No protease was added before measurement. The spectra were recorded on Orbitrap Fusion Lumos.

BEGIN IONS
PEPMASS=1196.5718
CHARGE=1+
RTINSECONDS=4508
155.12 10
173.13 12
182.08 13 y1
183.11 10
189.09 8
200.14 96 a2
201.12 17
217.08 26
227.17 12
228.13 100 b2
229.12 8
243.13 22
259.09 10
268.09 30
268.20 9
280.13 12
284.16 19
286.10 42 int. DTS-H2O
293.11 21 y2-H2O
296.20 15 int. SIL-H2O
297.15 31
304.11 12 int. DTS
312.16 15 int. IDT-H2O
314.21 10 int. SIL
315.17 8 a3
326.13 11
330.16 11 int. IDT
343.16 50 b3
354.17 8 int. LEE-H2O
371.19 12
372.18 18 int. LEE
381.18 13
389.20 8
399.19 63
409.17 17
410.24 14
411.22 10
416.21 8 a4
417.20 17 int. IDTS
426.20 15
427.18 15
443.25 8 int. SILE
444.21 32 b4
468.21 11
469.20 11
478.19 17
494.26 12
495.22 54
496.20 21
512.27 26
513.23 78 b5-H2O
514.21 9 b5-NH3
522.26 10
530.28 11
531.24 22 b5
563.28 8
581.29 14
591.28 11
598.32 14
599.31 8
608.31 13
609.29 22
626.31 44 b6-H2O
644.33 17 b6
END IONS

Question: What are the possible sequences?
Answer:
* NIDTSILEEY (confidence 0.99)

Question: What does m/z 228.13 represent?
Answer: The peak at m/z 228.13 is b2: the first 2 residues (NI), charge 1+.

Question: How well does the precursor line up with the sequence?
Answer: With a calculated m/z of 1196.5681, the error comes to +3.1 ppm.